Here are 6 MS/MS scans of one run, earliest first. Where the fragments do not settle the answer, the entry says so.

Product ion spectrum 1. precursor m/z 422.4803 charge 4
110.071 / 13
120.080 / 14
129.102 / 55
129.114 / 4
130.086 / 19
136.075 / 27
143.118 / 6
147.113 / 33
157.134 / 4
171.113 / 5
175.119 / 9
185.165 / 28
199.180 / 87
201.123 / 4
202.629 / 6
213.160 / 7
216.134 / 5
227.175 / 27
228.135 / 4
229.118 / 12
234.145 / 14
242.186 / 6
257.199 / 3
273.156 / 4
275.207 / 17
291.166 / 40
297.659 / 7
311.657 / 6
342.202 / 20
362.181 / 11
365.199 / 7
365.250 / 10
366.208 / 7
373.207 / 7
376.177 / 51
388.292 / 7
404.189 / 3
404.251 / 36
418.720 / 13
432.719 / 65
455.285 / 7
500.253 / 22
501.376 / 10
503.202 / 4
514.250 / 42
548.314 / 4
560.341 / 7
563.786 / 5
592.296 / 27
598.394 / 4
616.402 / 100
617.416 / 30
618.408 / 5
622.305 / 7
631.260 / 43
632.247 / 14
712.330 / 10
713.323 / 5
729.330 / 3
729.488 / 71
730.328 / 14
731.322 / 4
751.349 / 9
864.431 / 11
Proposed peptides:
* AERQHELYVGVLGSK with an M+1 precursor: almost certain
Organism: Mus musculus
Assignments: 147.11: y1 | 234.15: y2 | 291.17: y3 | 404.25: y4 | 202.63: y4++ | 560.34: y6 | 622.31: b5 | 311.66: b5++ | 751.35: b6 | 376.18: b6++ | 864.43: b7 | 432.72: b7++ | 514.25: b8++ | 563.79: b9++ | 592.30: b10++ | 129.10: y1-H2O | 130.09: y1-NH3 | 216.13: y2-H2O | 273.16: y3-H2O | 110.07: Imm-H | 129.11: Imm-R | 136.08: Imm-Y

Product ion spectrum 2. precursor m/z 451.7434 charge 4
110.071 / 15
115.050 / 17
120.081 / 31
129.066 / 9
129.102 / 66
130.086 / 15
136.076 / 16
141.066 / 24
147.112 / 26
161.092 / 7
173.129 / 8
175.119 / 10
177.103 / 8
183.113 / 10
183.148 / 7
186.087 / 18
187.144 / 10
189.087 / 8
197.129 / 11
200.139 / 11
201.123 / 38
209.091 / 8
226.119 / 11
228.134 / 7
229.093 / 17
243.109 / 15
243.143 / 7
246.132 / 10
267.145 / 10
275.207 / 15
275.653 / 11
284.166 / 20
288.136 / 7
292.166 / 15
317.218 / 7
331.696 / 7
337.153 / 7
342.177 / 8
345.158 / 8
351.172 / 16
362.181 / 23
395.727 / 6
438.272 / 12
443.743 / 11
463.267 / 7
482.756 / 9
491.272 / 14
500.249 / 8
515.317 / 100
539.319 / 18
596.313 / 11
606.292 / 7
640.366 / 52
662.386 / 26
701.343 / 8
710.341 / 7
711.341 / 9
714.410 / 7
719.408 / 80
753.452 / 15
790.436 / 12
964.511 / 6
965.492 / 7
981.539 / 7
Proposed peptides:
* NKQELD(-h2o)INNITTYKK: highly likely
Organism: Mus musculus
Assignments: 147.11: y1 | 275.21: y2 | 438.27: y3 | 539.32: y4 | 640.37: y5 | 753.45: y6 | 981.54: y8 | 491.27: y8++ | 596.31: y10++ | 243.14: b2 | 500.25: b4 | 710.34: b6 | 129.10: y1-H2O | 130.09: y1-NH3 | 964.51: y8-NH3 | 482.76: y8-NH3++ | 226.12: b2-NH3 | 177.10: b3-H2O++ | 342.18: internal INN | 136.08: Imm-Y

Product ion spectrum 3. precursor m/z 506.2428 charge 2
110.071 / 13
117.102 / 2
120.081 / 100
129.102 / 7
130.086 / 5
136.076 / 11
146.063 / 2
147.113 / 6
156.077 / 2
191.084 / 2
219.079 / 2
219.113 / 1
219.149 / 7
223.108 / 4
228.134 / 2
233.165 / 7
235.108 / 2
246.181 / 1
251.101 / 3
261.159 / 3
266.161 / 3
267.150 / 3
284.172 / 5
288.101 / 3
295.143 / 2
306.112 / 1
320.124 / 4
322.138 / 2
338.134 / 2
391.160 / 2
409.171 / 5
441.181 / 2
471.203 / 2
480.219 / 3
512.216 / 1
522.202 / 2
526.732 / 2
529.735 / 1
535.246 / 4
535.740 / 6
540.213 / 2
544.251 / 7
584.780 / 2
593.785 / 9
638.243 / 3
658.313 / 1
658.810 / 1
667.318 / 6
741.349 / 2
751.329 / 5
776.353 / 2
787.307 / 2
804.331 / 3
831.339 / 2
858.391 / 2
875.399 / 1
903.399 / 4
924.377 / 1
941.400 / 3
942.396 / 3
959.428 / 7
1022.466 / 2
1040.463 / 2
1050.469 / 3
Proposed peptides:
* FILSCADDK: less likely
Assignments: 147.11: y1 | 638.24: y6 | 751.33: y7 | 261.16: b2 | 129.10: y1-H2O | 130.09: y1-NH3 | 233.17: a2 | 120.08: Imm-F

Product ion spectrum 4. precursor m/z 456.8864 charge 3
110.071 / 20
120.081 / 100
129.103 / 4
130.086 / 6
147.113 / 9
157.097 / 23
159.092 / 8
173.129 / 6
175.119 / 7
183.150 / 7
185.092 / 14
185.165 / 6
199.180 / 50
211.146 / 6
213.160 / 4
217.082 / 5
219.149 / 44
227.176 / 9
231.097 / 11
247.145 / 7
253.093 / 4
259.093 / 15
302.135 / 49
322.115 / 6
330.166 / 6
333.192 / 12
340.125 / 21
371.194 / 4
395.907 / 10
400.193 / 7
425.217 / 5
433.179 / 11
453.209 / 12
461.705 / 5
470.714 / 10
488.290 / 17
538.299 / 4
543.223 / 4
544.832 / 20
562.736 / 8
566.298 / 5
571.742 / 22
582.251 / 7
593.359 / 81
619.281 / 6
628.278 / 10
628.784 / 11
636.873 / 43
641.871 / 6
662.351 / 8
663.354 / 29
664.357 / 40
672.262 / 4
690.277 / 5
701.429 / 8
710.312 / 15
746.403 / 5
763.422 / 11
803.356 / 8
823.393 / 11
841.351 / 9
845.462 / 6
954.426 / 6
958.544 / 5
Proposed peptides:
* LLSDHIEQMAT(-h2o)E: about even
* LLSDHIEQMATE(-h2o): less likely
These differ only in where the modification sits.
Assignments (best match): 231.10: y2 | 302.14: y3 | 433.18: y4 | 690.28: y6 | 803.36: y7 | 470.71: y8++ | 571.74: y10++ | 628.28: y11++ | 227.18: b2 | 566.30: b5 | 543.22: y5-H2O | 672.26: y6-H2O | 461.71: y8-H2O++ | 562.74: y10-H2O++ | 619.28: y11-H2O++ | 199.18: a2 | 538.30: a5 | 322.12: internal SDH-H2O | 340.13: internal SDH | 371.19: internal IEQ | 453.21: internal LSDH | 110.07: Imm-H | 628.78: y11++ M+1

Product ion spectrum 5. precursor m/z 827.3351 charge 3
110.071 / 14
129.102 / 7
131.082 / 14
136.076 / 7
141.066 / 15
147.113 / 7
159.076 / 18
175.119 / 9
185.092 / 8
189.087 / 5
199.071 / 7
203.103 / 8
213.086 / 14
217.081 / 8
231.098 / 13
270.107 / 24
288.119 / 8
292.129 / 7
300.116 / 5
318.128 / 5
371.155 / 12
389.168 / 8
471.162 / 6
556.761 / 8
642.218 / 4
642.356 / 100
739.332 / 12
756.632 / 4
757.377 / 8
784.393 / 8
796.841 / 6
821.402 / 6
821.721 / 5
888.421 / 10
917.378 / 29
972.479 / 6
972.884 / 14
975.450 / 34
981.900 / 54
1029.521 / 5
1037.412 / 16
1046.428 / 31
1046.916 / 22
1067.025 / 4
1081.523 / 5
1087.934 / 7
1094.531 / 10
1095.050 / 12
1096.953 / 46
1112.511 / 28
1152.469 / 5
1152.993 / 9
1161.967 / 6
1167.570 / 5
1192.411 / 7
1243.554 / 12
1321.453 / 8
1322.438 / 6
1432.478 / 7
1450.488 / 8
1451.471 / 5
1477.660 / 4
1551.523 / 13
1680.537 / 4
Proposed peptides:
* ASETEEN(-nh3)GSDSFMHSMDPQLER: more likely than not
Assignments: 175.12: y1 | 642.36: y5 | 757.38: y6 | 888.42: y7 | 975.45: y8 | 1112.51: y9 | 556.76: y9++ | 1243.55: y10 | 1477.66: y12 | 739.33: y12++ | 796.84: y13++ | 917.38: y16++ | 981.90: y17++ | 1046.43: y18++ | 1096.95: y19++ | 159.08: b2 | 288.12: b3 | 389.17: b4 | 972.88: y17-H2O++ | 1037.41: y18-H2O++ | 1087.93: y19-H2O++ | 1152.47: y20-H2O++ | 141.07: b2-H2O | 270.11: b3-H2O | 371.16: b4-H2O | 131.08: a2 | 185.09: internal DP-CO | 189.09: internal SE-CO | 199.07: internal SE-H2O | 203.10: internal ET-CO | 213.09: internal DP | 217.08: internal SE | 231.10: internal ET | 300.12: internal SET-H2O | 318.13: internal SET | 471.16: internal HSMD | 110.07: Imm-H

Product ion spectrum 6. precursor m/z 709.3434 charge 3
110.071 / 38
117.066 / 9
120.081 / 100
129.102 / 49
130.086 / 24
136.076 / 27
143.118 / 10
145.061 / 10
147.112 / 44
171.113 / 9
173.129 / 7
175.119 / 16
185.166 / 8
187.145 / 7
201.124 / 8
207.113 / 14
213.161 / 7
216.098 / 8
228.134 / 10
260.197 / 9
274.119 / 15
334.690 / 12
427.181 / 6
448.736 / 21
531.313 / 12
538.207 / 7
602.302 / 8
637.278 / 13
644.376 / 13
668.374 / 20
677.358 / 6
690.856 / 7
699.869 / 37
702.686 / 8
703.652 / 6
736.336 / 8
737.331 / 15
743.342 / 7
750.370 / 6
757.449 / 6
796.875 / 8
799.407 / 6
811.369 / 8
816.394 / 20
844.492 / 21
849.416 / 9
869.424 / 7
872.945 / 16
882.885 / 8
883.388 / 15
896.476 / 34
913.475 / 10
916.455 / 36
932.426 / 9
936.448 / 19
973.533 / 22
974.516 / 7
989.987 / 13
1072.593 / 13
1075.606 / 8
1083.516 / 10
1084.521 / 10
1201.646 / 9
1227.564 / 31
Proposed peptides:
* GSFSLSVRDYDPMHGDVIK with an M+3 precursor: highly likely
Organism: Mus musculus
Assignments: 147.11: y1 | 260.20: y2 | 531.31: y5 | 668.37: y6 | 334.69: y6++ | 799.41: y7 | 896.48: y8 | 448.74: y8++ | 816.39: y14++ | 872.95: y15++ | 916.46: y16++ | 989.99: y17++ | 145.06: b2 | 1227.56: b11 | 882.89: b16++ | 932.43: b17++ | 129.10: y1-H2O | 130.09: y1-NH3 | 274.12: b3-H2O | 117.07: a2 | 173.13: internal SL-CO | 185.17: internal VI-CO | 201.12: internal SL | 213.16: internal VI | 538.21: internal PMHGD | 637.28: internal PMHGDV | 110.07: Imm-H | 120.08: Imm-F | 136.08: Imm-Y | 883.39: b16++ M+1

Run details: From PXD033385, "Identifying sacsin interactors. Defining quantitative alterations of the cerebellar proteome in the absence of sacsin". Organisms in this study: Homo sapiens and Mus musculus. The sample: strain: C57BL/6; material: cerebellum; genotype: wild type; extract: whole tissue lysate (8 M urea); method: Orbitrap Exploris 480. Enzyme used for proteolysis: trypsin. For these spectra the fragmentation method was HCD.